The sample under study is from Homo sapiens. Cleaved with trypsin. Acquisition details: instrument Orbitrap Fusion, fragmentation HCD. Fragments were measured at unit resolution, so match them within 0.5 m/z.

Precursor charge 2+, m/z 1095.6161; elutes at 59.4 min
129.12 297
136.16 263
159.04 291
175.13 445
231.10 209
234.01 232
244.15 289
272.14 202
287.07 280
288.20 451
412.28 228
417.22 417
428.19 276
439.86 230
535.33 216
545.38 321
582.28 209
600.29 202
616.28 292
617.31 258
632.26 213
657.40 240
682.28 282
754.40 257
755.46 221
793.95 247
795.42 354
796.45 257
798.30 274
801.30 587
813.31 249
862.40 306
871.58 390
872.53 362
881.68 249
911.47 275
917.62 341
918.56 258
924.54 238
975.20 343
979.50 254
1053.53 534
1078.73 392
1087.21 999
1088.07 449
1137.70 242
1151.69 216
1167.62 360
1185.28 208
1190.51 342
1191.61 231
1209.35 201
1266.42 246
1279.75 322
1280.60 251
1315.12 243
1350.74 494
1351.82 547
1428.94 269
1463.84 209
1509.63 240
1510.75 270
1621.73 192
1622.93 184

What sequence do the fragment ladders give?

Precursor m/z 1095.6161 at 2+ works out to 2189.218 Da neutral mass.

The y ladder begins at 19.018 (water plus a proton) and is read from the C-terminus:
y1 175.13: +156.11 = R
y2 288.20: +113.07 = L/I
y3 417.22: +129.02 = E
y4 545.38: +128.16 = K/Q
y5 682.28: +136.90 = H
y6 795.42: +113.14 = L/I
y7 924.54: +129.12 = E
y8 1053.53: +128.99 = E
y10 1279.75: +226.22 = tentatively E + P, or L/I + L/I, order unknown
y11 1350.74: +70.99 = A
y12 1463.84: +113.10 = L/I
Gap between the last y ion and the whole peptide (MH+): 726.38 = an unassigned stretch

b ladder (N-terminus first), start = proton (1.007):
b ion 428.19: +427.18 = an unassigned stretch
b ion 911.47: +483.28 = an unassigned stretch
b ion 1137.70: +226.23 = tentatively E + P, or L/I + L/I, order unknown

Given the precursor mass, the b ion at 428.19 and the y ion at 1463.84 break bonds that are 299.20 apart: tentatively L/I + W, order unknown

These singly charged ions give only part of the sequence: [427.18][299.20]LA[226.23]EELH(K/Q)ELR. L stands for leucine or isoleucine, which have the same mass.

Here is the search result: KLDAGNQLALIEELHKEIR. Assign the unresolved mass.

427.18: KLDA, 427.243 by calculation
299.20: GNQ, 299.123 by calculation
226.23: LI, 226.168 by calculation
Total: 2189.217 Da calculated, 2189.218 Da from the precursor.

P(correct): 0.99
Peak assignments:
mz,ion
175.13,y1+
288.20,y2+
417.22,y3+
428.19,b4+
545.38,y4+
582.28,b6-NH3+
682.28,y5+
795.42,y6+
911.47,b9+
917.62,y16++
924.54,y7+
975.20,y17++
1053.53,y8+
1137.70,b11+
1279.75,y10+
1280.60,y10+ isotope
1350.74,y11+
1463.84,y12+